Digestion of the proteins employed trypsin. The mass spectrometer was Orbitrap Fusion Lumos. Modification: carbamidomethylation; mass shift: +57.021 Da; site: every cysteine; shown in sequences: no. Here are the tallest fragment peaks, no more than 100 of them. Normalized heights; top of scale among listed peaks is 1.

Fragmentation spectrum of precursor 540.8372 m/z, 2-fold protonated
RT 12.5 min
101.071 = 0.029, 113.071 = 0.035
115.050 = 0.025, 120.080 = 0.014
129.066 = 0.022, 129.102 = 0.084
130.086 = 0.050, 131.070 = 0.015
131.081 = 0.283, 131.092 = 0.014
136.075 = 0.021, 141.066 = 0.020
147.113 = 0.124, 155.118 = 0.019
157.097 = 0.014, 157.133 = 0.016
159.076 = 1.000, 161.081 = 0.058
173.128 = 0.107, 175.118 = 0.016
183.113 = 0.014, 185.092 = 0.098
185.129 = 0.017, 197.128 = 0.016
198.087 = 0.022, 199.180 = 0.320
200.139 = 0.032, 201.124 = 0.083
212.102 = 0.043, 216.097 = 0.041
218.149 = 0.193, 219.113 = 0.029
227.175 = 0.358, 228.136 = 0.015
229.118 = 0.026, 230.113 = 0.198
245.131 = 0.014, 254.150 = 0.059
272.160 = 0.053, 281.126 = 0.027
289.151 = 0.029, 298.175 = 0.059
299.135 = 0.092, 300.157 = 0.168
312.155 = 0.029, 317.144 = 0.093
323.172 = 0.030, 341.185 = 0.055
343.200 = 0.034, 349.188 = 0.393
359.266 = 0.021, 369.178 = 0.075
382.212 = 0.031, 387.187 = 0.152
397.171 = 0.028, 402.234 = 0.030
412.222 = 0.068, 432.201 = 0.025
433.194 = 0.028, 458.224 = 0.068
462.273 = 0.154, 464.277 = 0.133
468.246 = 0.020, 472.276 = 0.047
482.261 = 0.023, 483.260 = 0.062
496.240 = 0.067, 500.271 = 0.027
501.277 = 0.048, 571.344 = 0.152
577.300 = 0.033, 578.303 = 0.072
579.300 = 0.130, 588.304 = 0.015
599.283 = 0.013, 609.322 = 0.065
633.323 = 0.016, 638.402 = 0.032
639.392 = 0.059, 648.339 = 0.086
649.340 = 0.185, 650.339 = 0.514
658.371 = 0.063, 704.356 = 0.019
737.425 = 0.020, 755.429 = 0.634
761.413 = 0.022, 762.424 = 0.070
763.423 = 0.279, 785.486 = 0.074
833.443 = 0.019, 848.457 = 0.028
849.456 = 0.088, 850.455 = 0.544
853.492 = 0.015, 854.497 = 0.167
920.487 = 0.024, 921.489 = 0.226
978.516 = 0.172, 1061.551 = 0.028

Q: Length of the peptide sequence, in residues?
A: A total of 10 residues.

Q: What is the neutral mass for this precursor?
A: Result 1079.660 Da; calc: (m/z − 1.00728) × 2.

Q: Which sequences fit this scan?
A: LIVPSPDVLK
Reliability: very high, 99%
Other contenders: n/a

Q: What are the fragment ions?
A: 129.10 = y1-H2O, 130.09 = y1-NH3, 147.11 = y1, 199.18 = a2, 227.18 = b2, 359.27 = y3, 571.34 = y5, 658.37 = y6, 737.43 = y7-H2O, 755.43 = y7, 854.50 = y8

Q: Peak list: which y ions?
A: y1, y3, y5, y6, y7 and y8.

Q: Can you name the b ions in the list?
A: b2.

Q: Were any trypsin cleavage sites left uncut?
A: Zero.